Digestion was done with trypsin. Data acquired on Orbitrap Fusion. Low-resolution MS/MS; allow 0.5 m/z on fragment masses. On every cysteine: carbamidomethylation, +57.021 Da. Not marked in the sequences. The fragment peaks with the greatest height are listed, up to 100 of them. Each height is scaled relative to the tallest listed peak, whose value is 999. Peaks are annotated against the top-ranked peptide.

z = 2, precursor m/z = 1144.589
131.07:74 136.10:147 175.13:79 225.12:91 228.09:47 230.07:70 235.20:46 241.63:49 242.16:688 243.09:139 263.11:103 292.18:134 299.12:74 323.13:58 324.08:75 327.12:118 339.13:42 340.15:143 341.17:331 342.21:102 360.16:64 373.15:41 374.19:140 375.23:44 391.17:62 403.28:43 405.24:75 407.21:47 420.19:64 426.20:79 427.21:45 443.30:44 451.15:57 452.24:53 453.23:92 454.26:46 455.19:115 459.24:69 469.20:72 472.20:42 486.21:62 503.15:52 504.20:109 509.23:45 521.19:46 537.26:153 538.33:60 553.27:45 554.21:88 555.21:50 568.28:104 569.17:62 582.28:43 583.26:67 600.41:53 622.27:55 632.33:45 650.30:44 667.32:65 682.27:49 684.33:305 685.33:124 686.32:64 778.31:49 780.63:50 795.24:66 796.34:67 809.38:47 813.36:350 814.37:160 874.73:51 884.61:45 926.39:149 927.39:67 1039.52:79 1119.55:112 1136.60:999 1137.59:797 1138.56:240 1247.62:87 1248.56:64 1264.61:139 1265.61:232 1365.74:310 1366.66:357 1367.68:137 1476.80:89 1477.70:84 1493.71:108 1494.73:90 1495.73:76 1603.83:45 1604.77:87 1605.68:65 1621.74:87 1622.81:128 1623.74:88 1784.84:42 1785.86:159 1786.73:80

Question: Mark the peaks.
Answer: y1 = 175.13; y3 = 374.19; y4 = 537.26; y5 = 684.33; y6 = 813.36; y7 = 926.39; y8 = 1039.52; y9 = 1136.60; y10 = 1264.61; y11 = 1365.74; y12 = 1493.71; y13 = 1621.74; y14 = 1784.84; b2 = 242.16; b3 = 341.17; b4 = 504.20; b13 = 1604.77; y2-H2O = 228.09; y6-NH3 = 796.34; y9-NH3 = 1119.55; y10-NH3 = 1247.62; y12-NH3 = 1476.80; y13-H2O = 1603.83; b2-NH3 = 225.12; b3-H2O = 323.13; b3-NH3 = 324.08; b4-H2O = 486.21; b5-NH3 = 650.30; b6-NH3 = 778.31; imm Y = 136.10; y3 iso1 = 375.23; y4 iso1 = 538.33; y5 iso1 = 685.33; y6 iso1 = 814.37; y7 iso1 = 927.39; y9 iso1 = 1137.59; y10-NH3 iso1 = 1248.56; y12-NH3 iso1 = 1477.70; y12 iso1 = 1494.73; b13 iso1 = 1605.68

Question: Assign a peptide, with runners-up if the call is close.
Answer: LQVYYQQTQPLIEFYQAR - 0.99

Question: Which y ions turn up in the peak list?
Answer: y1, y3, y4, y5, y6, y7, y8, y9, y10, y11, y12, y13 and y14.

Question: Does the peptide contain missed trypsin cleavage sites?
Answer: Zero missed sites.

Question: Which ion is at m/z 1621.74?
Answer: m/z 1621.74, ion y13, the last 13 residues (QQTQPLIEFYQAR), charge 1+.

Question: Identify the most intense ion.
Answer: The ion y9 accounts for m/z 1136.60: the last 9 residues (PLIEFYQAR), charge 1+.